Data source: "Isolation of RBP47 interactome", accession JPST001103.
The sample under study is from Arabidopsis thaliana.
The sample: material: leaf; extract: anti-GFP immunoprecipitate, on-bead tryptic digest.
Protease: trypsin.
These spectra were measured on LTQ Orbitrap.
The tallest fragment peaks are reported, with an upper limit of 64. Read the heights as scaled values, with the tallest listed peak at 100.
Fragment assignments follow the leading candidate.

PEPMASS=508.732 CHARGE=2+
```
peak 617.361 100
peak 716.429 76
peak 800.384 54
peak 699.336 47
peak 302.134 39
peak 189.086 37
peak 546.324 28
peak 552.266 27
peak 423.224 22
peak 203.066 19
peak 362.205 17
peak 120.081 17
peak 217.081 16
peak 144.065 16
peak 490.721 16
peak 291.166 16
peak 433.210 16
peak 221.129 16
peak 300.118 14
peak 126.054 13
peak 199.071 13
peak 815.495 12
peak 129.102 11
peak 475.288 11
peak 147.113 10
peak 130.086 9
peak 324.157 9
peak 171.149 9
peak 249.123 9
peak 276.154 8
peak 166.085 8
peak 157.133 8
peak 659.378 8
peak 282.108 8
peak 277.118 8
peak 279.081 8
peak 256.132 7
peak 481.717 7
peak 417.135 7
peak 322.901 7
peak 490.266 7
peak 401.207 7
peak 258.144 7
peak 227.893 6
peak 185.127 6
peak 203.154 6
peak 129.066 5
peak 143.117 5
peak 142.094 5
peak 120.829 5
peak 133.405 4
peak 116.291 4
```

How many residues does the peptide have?
Number of residues: 8.

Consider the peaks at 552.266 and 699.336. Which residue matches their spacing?
The observed gap, 147.070, agrees with the residue mass of phenylalanine (F), 147.068.

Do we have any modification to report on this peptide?
No, none.

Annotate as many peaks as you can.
{"y1": 147.113, "y2": 276.154, "y3": 423.224, "y4": 552.266, "y5": 699.336, "y6": 800.384, "b2": 217.081, "y1-H2O": 129.102, "y1-NH3": 130.086, "y2-H2O": 258.144, "b2-H2O": 199.071, "b3-H2O": 300.118, "a2": 189.086, "imm F": 120.081}

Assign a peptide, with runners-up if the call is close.
DTTFEFEK [confident, 99%]
Apparently also in the isolation window: SDVVAAIASGK, charge 2, m/z 509.28; its peaks: b2 203.066, y3 291.166, b3 302.134, y4 362.205, y5 475.288, y6 546.324, y7 617.361, y8 716.429, y9 815.495